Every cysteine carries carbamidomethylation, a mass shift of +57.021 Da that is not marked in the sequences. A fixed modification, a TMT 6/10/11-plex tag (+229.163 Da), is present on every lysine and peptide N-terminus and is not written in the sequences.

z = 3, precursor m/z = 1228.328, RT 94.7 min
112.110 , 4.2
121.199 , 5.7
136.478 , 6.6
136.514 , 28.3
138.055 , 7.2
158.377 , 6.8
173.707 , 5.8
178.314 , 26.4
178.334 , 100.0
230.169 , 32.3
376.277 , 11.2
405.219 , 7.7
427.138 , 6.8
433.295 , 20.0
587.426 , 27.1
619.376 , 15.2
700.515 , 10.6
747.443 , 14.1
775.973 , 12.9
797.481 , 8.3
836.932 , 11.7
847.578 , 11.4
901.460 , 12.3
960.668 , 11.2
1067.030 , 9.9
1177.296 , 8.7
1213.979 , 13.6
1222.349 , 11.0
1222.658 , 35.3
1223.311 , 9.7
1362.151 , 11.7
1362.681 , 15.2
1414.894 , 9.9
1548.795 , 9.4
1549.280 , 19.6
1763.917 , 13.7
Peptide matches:
1. KLFIGGLSFETTEESLRNYYEQWGK 90%
PTMs: only the fixed ones
Elemental formula: C162[13C]12H263N36[15N]3O48
Theoretical neutral mass: 3681.9651 Da
Explained intensity: 47%
Backbone bonds with an ion: 11 of 24
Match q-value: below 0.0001
From protein: Heterogeneous nuclear ribonucleoproteins A2/B1 (HNRNPA2B1, P22626)
Species: Homo sapiens
Neutral mass: 3681.962 Da
Residues the ladder does not order: G5-E10, T11-E13, S15-E21
Marked peaks: parent-NH3³⁺ at 1222.66, tag ion at 230.17, b1 at 587.43, y2 at 433.30, y3 at 619.38, y4 at 747.44, b10²⁺ at 775.97, y12²⁺ at 901.46, y11²⁺ at 836.93, y21²⁺ at 1362.15, b3 at 847.58, b4 at 960.67, y1 at 376.28, parent-H2O³⁺ at 1222.35, b2 at 700.52, y15²⁺ at 1067.03, y24²⁺ at 1548.80

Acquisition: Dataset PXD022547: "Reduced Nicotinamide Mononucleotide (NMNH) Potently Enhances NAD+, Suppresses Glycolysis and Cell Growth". The biological source of the sample is Homo sapiens. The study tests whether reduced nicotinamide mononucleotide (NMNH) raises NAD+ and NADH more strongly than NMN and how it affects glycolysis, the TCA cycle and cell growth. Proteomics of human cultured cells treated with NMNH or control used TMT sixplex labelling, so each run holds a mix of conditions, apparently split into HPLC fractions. The enzyme used for digestion was trypsin. Precursors were fragmented using HCD; instrument: Orbitrap Fusion Lumos.